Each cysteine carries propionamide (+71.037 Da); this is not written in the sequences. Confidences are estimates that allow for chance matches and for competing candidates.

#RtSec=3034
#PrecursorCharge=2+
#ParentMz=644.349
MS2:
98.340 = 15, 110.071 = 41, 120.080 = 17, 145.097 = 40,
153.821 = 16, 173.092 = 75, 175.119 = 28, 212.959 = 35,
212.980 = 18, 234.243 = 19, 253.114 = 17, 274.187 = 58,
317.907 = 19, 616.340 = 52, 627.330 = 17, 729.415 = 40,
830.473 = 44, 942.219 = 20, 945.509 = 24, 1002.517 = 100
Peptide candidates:
1. TAIGDTLVQDVR (prob. 99%)
PTMs: none
Elemental formula: C54H94N16O20
Protein match: Phenazine biosynthesis-like domain-containing protein (PBLD, Q2HJF4)
Organism: Bos taurus
Identified fragments: a2 145.097, b2 173.092, y1 175.119, y2 274.187, y5 616.340, y7 830.473, y9 1002.517

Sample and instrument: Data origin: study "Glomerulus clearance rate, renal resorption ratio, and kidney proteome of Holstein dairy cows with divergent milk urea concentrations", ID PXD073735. Biological source: Bos taurus. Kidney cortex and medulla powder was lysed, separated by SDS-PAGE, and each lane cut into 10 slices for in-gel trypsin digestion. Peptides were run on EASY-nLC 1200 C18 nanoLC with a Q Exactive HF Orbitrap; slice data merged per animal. Protein digestion was performed with trypsin. The instrument was Q Exactive HF.